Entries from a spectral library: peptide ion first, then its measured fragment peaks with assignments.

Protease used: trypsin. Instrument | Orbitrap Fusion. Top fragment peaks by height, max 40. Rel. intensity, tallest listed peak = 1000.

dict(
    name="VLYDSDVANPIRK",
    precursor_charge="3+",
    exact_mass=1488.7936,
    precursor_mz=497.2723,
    mass_to_charge=np.array([129.1020,130.0859,136.0753,147.1125,173.4491,175.1185,185.1644,187.1071,203.1022,213.1593,231.0973,249.1593,251.1029,279.0970,318.0916,417.1599,452.7281,481.1564,500.2812,513.3494,518.2568,538.3396,557.7950,610.3632,615.3116,626.3145,627.3909,630.3187,630.8217,639.3261,663.3536,693.3068,695.8665,698.4268,718.3597,762.4222,797.4937,912.5206,999.5530,1114.5745]),
    abundance=np.array([197,61,404,100,223,81,667,57,66,249,71,110,88,149,64,56,55,151,313,361,61,55,239,75,55,86,238,66,71,1000,59,53,291,460,67,124,147,72,168,124]),
    assignment=["y(1)-H2O","y(1)-NH3","imm Y","y(1)","","","a(2)","","","b(2)","","","int(YD-CO)","int(YD)","int(DSD)","int(DSDV)","","int(YDSD)","y(9)++","y(4)","","","y(10)++","y(5)-NH3","","","y(5)","y(11)-H2O++","y(11)-H2O++ iso1","y(11)++","","b(6)","y(12)++","y(6)","","","y(7)","y(8)","y(9)","y(10)"]
)
Reliability: 0.99

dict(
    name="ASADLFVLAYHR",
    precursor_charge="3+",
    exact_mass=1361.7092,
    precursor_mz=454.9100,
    mass_to_charge=np.array([120.0806,131.0813,141.0656,159.0762,173.4285,175.1186,201.1231,212.1025,219.1489,229.1180,233.1646,247.1441,261.1596,274.1031,300.1551,312.1778,330.1849,345.1409,360.2287,369.1768,376.1868,379.7190,387.1880,419.2289,447.2235,453.2531,458.2197,475.2428,509.7946,516.2448,546.2787,567.3083,587.2837,602.8276,642.3390,646.3436,659.3621,758.4294,905.4966,1018.5775]),
    abundance=np.array([165,276,49,228,57,167,106,54,85,88,64,54,93,203,156,107,80,38,49,57,102,48,56,49,56,83,40,323,60,62,690,63,37,57,37,40,1000,655,433,44]),
    assignment=["imm F","a(2)","b(2)-H2O","b(2)","","y(1)","int(DL-CO)","b(3)-H2O","int(FV-CO)","int(DL)","int(LF-CO)","int(FV)","int(LF)","int(SAD)","int(ADL)","y(2)","y(5)++","b(4)","int(LFV)","","int(DLF)","y(6)++","int(SADL)","","int(ADLF)","y(7)++","b(5)","y(3)","y(8)++","","y(4)","y(9)++","b(6)-H2O","y(10)++","y(5)-NH3","y(11)++","y(5)","y(6)","y(7)","y(8)"]
)
Reliability: 0.99